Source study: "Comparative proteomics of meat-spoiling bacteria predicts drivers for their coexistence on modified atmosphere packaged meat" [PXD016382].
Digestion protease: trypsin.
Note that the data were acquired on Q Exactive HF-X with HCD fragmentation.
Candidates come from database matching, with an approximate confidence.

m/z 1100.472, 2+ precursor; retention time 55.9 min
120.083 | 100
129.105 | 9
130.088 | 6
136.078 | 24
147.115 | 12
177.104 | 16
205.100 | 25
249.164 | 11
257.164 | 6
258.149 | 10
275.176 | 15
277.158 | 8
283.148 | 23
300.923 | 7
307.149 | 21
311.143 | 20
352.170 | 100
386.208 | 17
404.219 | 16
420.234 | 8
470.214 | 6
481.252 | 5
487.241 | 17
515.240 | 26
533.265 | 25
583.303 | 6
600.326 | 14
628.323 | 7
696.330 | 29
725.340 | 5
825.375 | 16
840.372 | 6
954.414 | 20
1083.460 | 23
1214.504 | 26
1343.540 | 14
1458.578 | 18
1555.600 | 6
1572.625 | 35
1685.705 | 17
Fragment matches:
120.083,imm(F)
129.105,y1-H2O
130.088,y1-NH3
136.078,imm(Y)
147.115,y1
177.104,a2
205.100,b2
249.164,int YL-CO
257.164,y2-H2O
258.149,y2-NH3
275.176,y2
277.158,int YL
283.148,int FY-CO
311.143,int FY
352.170,b3
386.208,y3-H2O
404.219,y3
487.241,a4
515.240,b4
533.265,y4
600.326,a5
628.323,b5
696.330,y5
725.340,b6-NH3
825.375,y6
840.372,b7-NH3
954.414,y7
1083.460,y8
1214.504,y9
1343.540,y10
1458.578,y11
1555.600,y12-NH3
1572.625,y12
1685.705,y13
Sequences that fit:
1) GFFYLNDEMEEEYEEQK	firm
Mods: none | Elemental formula: C98H134N20O36S | Share of listed intensity explained: 93% | Backbone bonds with an ion: 15 of 16 | Source protein: Cell division protein SepF (sepF, A0A1D2LWH4) | Stretches of unproven order: G1-F2